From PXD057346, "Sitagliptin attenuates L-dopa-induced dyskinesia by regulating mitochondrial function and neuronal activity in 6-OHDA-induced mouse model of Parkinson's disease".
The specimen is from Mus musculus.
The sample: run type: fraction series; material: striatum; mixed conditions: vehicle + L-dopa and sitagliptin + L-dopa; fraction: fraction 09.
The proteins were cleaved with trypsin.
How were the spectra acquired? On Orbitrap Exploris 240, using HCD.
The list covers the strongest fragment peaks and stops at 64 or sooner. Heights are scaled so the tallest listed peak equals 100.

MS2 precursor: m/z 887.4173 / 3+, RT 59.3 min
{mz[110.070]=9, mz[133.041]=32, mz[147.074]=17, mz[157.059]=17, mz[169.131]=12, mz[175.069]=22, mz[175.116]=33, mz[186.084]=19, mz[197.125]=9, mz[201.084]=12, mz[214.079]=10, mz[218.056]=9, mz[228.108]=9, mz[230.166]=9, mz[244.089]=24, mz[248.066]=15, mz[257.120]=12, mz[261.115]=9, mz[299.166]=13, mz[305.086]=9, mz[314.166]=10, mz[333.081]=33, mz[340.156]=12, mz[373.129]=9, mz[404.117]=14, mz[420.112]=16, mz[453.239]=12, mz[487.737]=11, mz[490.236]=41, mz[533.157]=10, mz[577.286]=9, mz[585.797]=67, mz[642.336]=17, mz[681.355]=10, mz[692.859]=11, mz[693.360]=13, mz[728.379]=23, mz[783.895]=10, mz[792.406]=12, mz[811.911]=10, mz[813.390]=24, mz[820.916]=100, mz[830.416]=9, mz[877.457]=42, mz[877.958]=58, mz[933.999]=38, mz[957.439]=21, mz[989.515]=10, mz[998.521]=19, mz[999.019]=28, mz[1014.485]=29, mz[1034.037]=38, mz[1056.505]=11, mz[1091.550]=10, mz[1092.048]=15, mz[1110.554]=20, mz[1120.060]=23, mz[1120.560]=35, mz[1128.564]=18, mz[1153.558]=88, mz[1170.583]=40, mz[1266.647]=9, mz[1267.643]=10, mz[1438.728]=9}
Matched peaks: 175.116 (y(1)), 490.236 (y(4)), 830.416 (y(7)), 487.737 (y(9)^2+), 1170.583 (y(11)), 585.797 (y(11)^2+), 642.336 (y(12)^2+), 692.859 (y(13)^2+), 728.379 (y(14)^2+), 792.406 (y(15)^2+), 820.916 (y(16)^2+), 877.457 (y(17)^2+), 933.999 (y(18)^2+), 998.521 (y(19)^2+), 1034.037 (y(20)^2+), 1091.550 (y(21)^2+), 1120.060 (y(22)^2+), 175.069 (b(2)), 813.390 (y(7)-17), 957.439 (y(9)-17), 1056.505 (y(10)-17), 1153.558 (y(11)-17), 577.286 (y(11)-17^2+), 1266.647 (y(12)-17), 1438.728 (y(14)-17), 783.895 (y(15)-17^2+), 811.911 (y(16)-18^2+), 989.515 (y(19)-18^2+), 157.059 (b(2)-18), 244.089 (b(3)-18), 404.117 (b(4)-18), 147.074 (a(2)), 169.131 (int(PV-28)), 186.084 (int(GQ)), 197.125 (int(PV)), 201.084 (int(AE)), 218.056 (int(C(cam)G)), 248.066 (int(SC(cam))), 257.120 (int(GQA)), 299.166 (int(LGQ)), 305.086 (int(SC(cam)G)), 314.166 (int(AEL)), 333.081 (int(C(cam)GD)), 373.129 (int(GDAE)), 420.112 (int(SC(cam)GD)), 133.041 (imm(C(cam))), 693.360 (y(13)^2+ isotope), 877.958 (y(17)^2+ isotope), 999.019 (y(19)^2+ isotope), 1092.048 (y(21)^2+ isotope), 1120.560 (y(22)^2+ isotope), 1267.643 (y(12)-17 isotope)
Suggested sequence: SSSC(cam)GDAELLGQATLPVGSPSRPMSR
Certainty: 0.99
Mods: carbamidomethylation on C4
Explained intensity: 88%
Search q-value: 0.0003
Protein match: Phospholipid transfer protein C2CD2L (C2cd2l, Q80X80)
Location: 356-381
Protein's organism: Mus musculus
Neutral mass: 2659.230 Da